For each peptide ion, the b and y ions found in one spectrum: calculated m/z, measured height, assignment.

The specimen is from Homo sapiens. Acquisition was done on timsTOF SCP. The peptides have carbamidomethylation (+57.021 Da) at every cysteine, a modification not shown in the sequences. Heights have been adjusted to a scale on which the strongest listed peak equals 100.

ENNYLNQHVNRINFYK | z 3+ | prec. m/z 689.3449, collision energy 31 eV
[310.176 55] y(2)
[358.136 62] b(3)
[457.245 45] y(3)
[521.199 69] b(4)
[716.876 62] y(11) 2+
[748.374 77] b(12) 2+
[773.418 24] y(12) 2+
[911.971 100] y(14) 2+

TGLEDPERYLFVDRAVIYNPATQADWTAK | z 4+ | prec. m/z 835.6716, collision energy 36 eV
[272.160 51] b(3)
[319.198 50] y(3)
[401.203 23] b(4)
[460.727 67] y(8) 2+
[516.230 34] b(5)
[544.772 100] y(10) 2+
[587.791 59] b(10) 2+
[620.304 33] y(5)
[691.341 51] y(6)
[819.400 47] y(7)
[881.942 47] b(15) 2+
[920.447 33] y(8)
[931.476 5] b(16) 2+
[988.018 48] b(17) 2+
[991.484 31] y(9)
[1061.490 30] b(9)
[1069.549 30] b(18) 2+
[1088.537 40] y(10)
[1126.571 87] b(19) 2+

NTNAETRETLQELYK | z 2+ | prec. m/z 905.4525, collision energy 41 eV
[310.176 88] y(2)
[401.178 24] b(4)
[423.260 18] y(3)
[552.303 44] y(4)
[680.361 57] y(5)
[894.493 100] y(7)
[1017.460 34] b(9)
[1130.544 7] b(10)
[1387.645 40] b(12)

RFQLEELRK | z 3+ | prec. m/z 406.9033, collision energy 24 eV
[304.177 74] b(2)
[416.298 78] y(3)
[432.235 87] b(3)
[536.799 51] b(8) 2+
[545.319 39] b(4)
[545.341 100] y(4)
[674.362 29] b(5)
[674.383 62] y(5)
[787.467 42] y(6)
[803.405 55] b(6)

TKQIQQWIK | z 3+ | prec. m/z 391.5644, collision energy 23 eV
[260.197 8] y(2)
[358.208 96] b(3)
[471.293 60] b(4)
[574.335 68] y(4)
[702.393 100] y(5)